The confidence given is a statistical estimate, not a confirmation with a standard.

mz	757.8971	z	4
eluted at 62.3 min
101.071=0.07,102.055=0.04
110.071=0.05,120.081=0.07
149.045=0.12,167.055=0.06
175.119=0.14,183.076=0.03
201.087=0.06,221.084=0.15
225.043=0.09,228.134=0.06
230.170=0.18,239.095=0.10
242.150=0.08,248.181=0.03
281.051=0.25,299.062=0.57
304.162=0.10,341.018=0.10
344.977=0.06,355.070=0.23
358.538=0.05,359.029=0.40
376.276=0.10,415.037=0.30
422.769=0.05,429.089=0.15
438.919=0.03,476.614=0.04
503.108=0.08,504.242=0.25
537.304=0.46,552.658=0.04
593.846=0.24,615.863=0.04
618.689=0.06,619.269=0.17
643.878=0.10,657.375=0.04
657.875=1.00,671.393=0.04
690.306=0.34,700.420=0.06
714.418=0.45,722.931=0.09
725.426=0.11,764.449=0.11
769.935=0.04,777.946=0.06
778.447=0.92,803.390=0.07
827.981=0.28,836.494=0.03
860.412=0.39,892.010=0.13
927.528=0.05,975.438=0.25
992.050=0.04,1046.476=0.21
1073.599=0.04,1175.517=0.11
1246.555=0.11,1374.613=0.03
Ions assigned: y1 +R (175.119) | y2 +E (304.162) | y4 +AE (504.242) | y5 +D (619.269) | y6 +A (690.306) | y7 +L (803.390) | y8 +G (860.412) | y9 +D (975.438) | y10 +A (1046.476) | y11 +E (1175.517) | y12 +A (1246.555) | y13 +Q (1374.613) | b3++ +(+229.16)-QEK(+229.16) (422.769) | b5 +ND (1073.599) | b5++ (537.304) | b6++ +L (593.846) | b7++ +Q (657.875) | b8++ +L (714.418) | b9++ +Q (778.447) | b10++ +V (827.981) | b11++ +Q (892.010) | b12++ +A (927.528) | b13++ +E (992.050) | b9-NH3++ (769.935) | int AE-H2O (183.076) | int AE (201.087) | int QV (228.134) | int LQ (242.150) | int K(+229.16)NDL (700.420) | immonium Q (101.071) | immonium E (102.055) | tag ion (230.170)
Peptide: (+229.16)-QEK(+229.16)NDLQLQVQAEADGLADAEER
Chance of being right: 0.99
Runners-up: none close
Modifications: a TMT 6/10/11-plex tag on the N-terminus and a TMT 6/10/11-plex tag on K3
Formula: C121[13C]8H212N34[15N]2O47
Calculated mass: 3027.5515 Da
Error: +2.6 ppm
Intensity explained: 63%
Backbone bonds with an ion: 18 of 22
Protein: Myosin-4 (Myh4, Q5SX39)
Taxon: Mus musculus
Measured neutral mass: 3027.559 Da
Residues whose order the peaks leave open: Q1-K3, N4-D5, A20-E21

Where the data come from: The sample was prepared from Mus musculus. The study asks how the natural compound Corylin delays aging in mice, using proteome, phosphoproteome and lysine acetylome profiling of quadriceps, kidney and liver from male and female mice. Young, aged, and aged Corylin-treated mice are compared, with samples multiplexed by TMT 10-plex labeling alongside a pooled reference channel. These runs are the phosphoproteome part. The sample: strain: C57BL/6J; material: quadriceps muscle; extract: TiO2 phosphopeptide enrichment (acetyl-lysine flow-through); sex: male; mixed groups: young, aged, aged + Corylin, pooled reference. The protease here was trypsin. Measurements were performed with Orbitrap Fusion Lumos as the instrument.